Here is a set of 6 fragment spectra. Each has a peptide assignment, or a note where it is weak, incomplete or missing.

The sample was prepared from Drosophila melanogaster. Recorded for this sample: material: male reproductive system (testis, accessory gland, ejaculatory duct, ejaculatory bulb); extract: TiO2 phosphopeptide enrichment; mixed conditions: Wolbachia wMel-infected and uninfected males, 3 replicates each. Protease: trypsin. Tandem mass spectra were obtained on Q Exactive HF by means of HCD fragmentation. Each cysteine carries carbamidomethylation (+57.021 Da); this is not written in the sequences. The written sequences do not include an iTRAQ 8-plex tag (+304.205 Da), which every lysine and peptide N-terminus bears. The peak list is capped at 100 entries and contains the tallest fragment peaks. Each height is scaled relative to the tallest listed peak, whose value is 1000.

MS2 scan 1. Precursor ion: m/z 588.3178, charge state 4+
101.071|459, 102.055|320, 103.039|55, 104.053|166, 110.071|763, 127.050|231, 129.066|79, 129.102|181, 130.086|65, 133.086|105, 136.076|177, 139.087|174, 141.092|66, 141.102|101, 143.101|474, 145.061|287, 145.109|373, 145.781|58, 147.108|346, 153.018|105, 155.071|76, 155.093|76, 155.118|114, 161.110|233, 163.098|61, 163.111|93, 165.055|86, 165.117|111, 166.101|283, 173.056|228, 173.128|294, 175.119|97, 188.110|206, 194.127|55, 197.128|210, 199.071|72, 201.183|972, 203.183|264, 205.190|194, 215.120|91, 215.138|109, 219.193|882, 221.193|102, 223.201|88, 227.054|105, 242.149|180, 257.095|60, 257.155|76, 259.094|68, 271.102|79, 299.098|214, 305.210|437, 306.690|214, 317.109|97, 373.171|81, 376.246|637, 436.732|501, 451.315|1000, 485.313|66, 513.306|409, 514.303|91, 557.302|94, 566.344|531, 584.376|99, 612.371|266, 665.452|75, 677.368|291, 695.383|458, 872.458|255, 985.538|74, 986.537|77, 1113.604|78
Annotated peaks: y1 at 451.32, immonium H at 110.07, b1 at 376.25, y2 at 566.34, b5++ at 436.73, immonium Q at 101.07, y3 at 695.38, intact tag at 305.21, b2 at 513.31, immonium E at 102.06, y3-H2O at 677.37, b3 at 612.37, b5 at 872.46, b3++ at 306.69, immonium M at 104.05, a3 at 584.38, internal-N(deam)GGS at 317.11, b7++ at 557.30, b7 at 1113.60, b6 isotope at 986.54, b2++ at 257.16, b6 at 985.54, a2 at 485.31
ID: AHVMEIQLN(deam)GGSIEDK [likely] / AHVMEIQLNGGSIEDK selected as M+1 [unlikely]
The 1 Da shift has two readings: isotope or deamidation.
Neutral mass: 2349.242 Da

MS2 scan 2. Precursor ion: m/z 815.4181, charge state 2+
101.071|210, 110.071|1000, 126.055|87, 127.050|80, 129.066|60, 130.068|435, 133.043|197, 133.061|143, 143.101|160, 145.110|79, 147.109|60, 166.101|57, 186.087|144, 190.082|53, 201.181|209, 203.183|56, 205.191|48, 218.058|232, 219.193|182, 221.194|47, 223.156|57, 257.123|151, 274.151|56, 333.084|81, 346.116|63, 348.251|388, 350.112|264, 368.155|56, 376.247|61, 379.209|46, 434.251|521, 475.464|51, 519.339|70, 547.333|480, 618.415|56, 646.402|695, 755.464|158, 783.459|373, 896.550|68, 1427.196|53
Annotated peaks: immonium H at 110.07, b3 at 646.40, b1 at 434.25, b2 at 547.33, b4 at 783.46, y3 at 350.11, internal-CG at 218.06, immonium Q at 101.07, immonium C(cam) at 133.04, a4 at 755.46, internal-QAG at 257.12, internal-GQ at 186.09, y1 at 133.06, y3-NH3 at 333.08, a2 at 519.34, b5 at 896.55, internal-GQC at 346.12, internal-AG at 129.07, a3 at 618.42, y2 at 190.08, internal-HIQ at 379.21
ID: EIVHIQAGQCGN [likely] / EIVHLQAGQCGN [unlikely]
These differ only by I and L, which have the same mass.
Neutral mass: 1628.822 Da

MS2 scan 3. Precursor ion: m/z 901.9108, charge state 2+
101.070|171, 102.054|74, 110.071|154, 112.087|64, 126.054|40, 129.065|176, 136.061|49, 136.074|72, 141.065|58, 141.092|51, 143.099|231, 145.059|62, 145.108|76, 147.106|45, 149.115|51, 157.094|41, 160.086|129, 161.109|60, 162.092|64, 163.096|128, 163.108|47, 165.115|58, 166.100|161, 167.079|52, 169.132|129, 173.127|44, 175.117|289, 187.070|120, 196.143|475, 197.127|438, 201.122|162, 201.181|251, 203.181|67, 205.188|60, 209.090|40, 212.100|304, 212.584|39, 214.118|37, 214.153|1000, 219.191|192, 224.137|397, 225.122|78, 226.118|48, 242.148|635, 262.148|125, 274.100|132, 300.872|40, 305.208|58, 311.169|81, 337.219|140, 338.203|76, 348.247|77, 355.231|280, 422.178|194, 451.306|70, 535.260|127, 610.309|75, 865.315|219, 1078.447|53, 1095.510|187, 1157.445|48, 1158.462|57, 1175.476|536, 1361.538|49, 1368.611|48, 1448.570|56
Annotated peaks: y9 at 1175.48, y1 at 175.12, y6 at 865.32, y3 at 422.18, immonium H at 110.07, y4 at 535.26, y2 at 262.15, immonium E at 102.05, immonium Y at 136.07, immonium R-NH3 at 112.09, intact tag at 305.21, y9-NH3 at 1158.46, y11 at 1361.54
ID: HGEPNVSY(ph)ICSR [confident]
Mass error: -3.0 ppm
Neutral mass: 1801.807 Da

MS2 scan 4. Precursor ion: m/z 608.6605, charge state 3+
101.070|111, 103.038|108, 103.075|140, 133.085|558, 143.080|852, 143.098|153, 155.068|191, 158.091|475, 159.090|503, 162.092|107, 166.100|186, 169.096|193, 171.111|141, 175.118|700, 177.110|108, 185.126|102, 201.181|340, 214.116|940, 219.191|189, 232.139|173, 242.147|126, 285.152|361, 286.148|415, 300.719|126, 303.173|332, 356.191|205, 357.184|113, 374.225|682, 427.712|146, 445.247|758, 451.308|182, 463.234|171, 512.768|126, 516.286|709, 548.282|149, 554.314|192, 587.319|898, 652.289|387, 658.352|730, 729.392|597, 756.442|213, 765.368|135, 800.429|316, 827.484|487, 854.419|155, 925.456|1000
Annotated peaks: b6 at 925.46, internal-AAA at 214.12, y7 at 587.32, internal-AA at 143.08, y5 at 445.25, y8 at 658.35, y6 at 516.29, y1 at 175.12, y9 at 729.39, b6-H3PO4 at 827.48, y1-NH3 at 158.09, y3-NH3 at 286.15, b3-H2O at 652.29, internal-AAAA at 285.15, y3 at 303.17, y10 at 800.43, b5-H3PO4 at 756.44, y2 at 232.14, b5 at 854.42, internal-AV at 171.11, b4-H2O at 765.37, internal-AAV at 242.15, y13-NH3++ at 512.77, y4-NH3 at 357.18, internal-IA at 185.13
ID: S(ph)PTIAAVAAAAAAAAGR [confident]
Mass error: -0.7 ppm
Neutral mass: 1822.960 Da

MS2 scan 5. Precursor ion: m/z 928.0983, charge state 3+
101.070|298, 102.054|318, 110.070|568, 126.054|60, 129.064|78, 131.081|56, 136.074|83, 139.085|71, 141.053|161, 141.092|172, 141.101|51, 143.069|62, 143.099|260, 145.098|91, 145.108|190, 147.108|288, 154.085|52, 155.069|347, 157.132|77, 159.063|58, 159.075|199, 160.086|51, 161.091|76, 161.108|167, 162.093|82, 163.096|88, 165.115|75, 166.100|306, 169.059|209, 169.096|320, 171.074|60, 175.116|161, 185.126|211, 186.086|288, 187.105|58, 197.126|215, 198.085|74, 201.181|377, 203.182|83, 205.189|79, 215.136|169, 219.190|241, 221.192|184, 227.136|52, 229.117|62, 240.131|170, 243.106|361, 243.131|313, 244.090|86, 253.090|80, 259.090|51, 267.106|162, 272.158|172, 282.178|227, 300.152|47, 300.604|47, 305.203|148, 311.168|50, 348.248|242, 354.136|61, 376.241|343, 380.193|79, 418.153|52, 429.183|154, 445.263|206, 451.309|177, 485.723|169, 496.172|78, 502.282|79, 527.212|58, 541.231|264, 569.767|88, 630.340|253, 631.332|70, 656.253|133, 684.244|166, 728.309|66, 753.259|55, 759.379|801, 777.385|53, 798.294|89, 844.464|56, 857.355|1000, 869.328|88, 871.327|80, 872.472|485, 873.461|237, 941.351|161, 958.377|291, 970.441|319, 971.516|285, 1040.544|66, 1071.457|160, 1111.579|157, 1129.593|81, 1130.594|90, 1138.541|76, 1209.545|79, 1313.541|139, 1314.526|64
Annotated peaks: b5 at 857.36, b5-H3PO4 at 759.38, immonium H at 110.07, b6-H3PO4 at 872.47, internal-GGQ at 243.11, b1 at 376.24, b6 at 970.44, immonium E at 102.05, immonium Q at 101.07, y9 at 958.38, y5 at 541.23, b4-H3PO4 at 630.34, a1 at 348.25, b2-H3PO4 at 445.26, internal-SAL at 272.16, y9-NH3 at 941.35, y10 at 1071.46, y13 at 1313.54, y6 at 656.25, b9-H3PO4 isotope at 1130.59, internal-EGG at 244.09, b9-H3PO4 at 1129.59, b3-H3PO4 at 502.28, internal-NDHE at 496.17, y2 at 161.09, b8-H2O at 1138.54, b4 at 728.31, y7-NH3 at 753.26, internal-STND at 418.15, internal-LEG at 300.15
ID: AS(ph)GQEIVSALEGGQLSTNDHENAA [probable]
Mass error: -1.1 ppm
Neutral mass: 2781.273 Da

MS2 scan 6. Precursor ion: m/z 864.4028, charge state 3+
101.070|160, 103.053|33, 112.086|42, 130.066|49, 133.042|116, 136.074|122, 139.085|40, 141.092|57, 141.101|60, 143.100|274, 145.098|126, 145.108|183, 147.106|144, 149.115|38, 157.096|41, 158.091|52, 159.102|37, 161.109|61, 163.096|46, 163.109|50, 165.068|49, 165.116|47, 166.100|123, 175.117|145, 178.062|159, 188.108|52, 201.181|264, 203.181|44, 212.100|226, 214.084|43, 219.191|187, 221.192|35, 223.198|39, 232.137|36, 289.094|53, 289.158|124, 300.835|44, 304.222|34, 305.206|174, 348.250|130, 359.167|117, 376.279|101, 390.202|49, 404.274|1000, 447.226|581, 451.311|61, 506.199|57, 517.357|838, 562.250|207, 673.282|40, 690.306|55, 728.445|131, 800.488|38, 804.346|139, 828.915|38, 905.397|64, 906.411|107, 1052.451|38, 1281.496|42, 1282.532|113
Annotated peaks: b1 at 404.27, b2 at 517.36, y5 at 447.23, internal-PN at 212.10, y6 at 562.25, intact tag at 305.21, immonium Q at 101.07, y1 at 175.12, y8 at 804.35, b4 at 728.45, y3 at 289.16, internal-PNF at 359.17, immonium C(cam) at 133.04, a1 at 376.28, y9 at 905.40, internal-PNFM(ox) at 506.20, y7 at 690.31, internal-CQ at 289.09, y1-NH3 at 158.09, y4 at 390.20, immonium R-NH3 at 112.09, y7-NH3 at 673.28, y10 at 1052.45, y2 at 232.14
ID: VIPNFM(ox)CQGGDFTNQN(deam)GTGGR [confident]
Mass error: +0.7 ppm
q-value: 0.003
Neutral mass: 2590.187 Da